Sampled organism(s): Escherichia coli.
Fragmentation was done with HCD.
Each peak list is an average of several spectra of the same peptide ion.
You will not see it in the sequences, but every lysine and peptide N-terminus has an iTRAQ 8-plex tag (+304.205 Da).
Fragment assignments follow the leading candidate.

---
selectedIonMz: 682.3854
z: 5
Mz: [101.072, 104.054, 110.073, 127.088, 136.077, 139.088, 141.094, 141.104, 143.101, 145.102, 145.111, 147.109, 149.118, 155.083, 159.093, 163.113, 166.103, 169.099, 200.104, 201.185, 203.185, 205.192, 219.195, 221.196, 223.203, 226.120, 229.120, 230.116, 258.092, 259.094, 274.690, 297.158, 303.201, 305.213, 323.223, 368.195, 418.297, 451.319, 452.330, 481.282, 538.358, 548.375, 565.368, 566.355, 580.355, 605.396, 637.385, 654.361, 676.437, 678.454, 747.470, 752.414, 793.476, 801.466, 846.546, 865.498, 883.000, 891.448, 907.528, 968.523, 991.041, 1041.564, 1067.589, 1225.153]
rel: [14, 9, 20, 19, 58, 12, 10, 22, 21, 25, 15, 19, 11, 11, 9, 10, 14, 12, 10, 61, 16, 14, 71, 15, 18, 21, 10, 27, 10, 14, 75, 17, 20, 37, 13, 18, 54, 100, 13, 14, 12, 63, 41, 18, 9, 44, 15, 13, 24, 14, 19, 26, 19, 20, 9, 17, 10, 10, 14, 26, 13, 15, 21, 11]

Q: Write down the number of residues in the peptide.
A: The peptide is 24 residues long.

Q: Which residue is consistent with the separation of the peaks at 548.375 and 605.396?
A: Measured gap 57.021 versus residue mass 57.021: a match to glycine (G).

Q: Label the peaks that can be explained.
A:
127.088,int(GP-CO)
136.077,immonium Y
141.104,int(PA-CO)
155.083,int(GP)
169.099,int(PA)
200.104,int(AGA)
226.120,int(PAG)
229.120,int(ID)
274.690,y(2)++
297.158,int(PAGA)
303.201,y(3)++
305.213,intact tag
368.195,int(PAGAA)
418.297,b(1)+
451.319,y(1)+
452.330,y(1)+ isotope
481.282,int(PAGAAL)
548.375,y(2)+
565.368,b(2)+
605.396,y(3)+
676.437,y(4)+
678.454,b(3)+
747.470,y(5)+
793.476,b(4)+
801.466,b(8)++
846.546,y(6)+
883.000,b(9)++
907.528,b(5)+
991.041,b(11)++
1041.564,b(12)++
1225.153,b(17)++

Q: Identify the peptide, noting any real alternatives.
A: LFIDNFDKYTDTPAGAALVAAGPK 0.99

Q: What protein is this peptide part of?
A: Phosphoenolpyruvate carboxykinase (ATP) (pckA, P22259), residues 516 to 539.

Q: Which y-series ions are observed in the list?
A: y1, y2, y3, y4, y5 and y6.